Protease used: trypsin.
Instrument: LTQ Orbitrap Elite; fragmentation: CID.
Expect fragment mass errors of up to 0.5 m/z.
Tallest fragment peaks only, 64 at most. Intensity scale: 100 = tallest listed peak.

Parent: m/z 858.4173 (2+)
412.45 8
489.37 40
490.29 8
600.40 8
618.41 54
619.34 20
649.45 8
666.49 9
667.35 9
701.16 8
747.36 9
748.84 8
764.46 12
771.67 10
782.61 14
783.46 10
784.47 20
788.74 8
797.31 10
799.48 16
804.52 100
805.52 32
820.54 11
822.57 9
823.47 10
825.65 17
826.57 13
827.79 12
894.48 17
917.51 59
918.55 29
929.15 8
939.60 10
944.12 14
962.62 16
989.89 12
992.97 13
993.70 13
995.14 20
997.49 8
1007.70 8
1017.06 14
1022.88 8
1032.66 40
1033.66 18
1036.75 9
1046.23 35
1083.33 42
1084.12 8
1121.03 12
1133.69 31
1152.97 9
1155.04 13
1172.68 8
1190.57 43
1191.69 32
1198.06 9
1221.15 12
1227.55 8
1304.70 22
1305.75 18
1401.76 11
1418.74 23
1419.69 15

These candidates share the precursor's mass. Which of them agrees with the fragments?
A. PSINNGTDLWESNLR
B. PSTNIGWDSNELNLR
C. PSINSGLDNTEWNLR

Choice A (PSINNGTDLWESNLR). Matched b and y ion counts: 12 for A, 0 for B and 4 for C.

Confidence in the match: confident, 99%
Explained peaks: b4 at 412.45, y4 at 489.37, y4 isotope at 490.29, y5-H2O at 600.40, y5 at 618.41, y5 isotope at 619.34, b7-H2O at 666.49, b7-NH3 at 667.35, b8 at 799.48, y6 at 804.52, y6 isotope at 805.52, b9-H2O at 894.48, y7 at 917.51, y7 isotope at 918.55, y8 at 1032.66, y8 isotope at 1033.66, y9 at 1133.69, y10-H2O at 1172.68, y10 at 1190.57, y10 isotope at 1191.69, b11 at 1227.55, y11 at 1304.70, y11 isotope at 1305.75, y12-NH3 at 1401.76, y12 at 1418.74, y12 isotope at 1419.69